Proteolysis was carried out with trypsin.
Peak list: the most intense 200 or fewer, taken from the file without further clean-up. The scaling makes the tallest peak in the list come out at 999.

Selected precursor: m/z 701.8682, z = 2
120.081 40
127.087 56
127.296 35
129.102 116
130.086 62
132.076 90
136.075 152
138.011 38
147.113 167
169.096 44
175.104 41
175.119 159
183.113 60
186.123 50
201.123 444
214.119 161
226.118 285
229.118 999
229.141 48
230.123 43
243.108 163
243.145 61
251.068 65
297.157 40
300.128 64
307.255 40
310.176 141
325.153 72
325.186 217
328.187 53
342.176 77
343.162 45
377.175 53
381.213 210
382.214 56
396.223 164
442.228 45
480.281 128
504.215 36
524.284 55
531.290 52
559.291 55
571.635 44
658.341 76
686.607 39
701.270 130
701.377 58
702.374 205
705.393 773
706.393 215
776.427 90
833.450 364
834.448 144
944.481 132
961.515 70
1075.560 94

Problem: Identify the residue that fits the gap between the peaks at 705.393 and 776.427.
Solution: The gap amounts to 71.034; the matching residue is alanine (A) at residue mass 71.037.

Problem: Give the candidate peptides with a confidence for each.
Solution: {"VEVNQGAPQVAYK": "99%"}

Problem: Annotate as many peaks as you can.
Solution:
  129.102 y1-H2O
  130.086 y1-NH3
  136.075 imm(Y)
  147.113 y1
  169.096 int. AP
  186.123 int. VN-CO
  201.123 a2
  214.119 int. VN
  226.118 int. PQ
  229.118 b2
  230.123 b2 M+1
  243.108 int. NQ
  297.157 int. APQ
  300.128 int. NQG
  310.176 y2
  325.153 int. EVN-H2O
  325.186 int. PQV
  328.187 b3
  342.176 int. VNQ
  343.162 int. EVN
  381.213 y3
  382.214 y3 M+1
  396.223 int. APQV
  442.228 b4
  480.281 y4
  705.393 y6
  706.393 y6 M+1
  776.427 y7
  833.450 y8
  834.448 y8 M+1
  944.481 y9-NH3
  961.515 y9
  1075.560 y10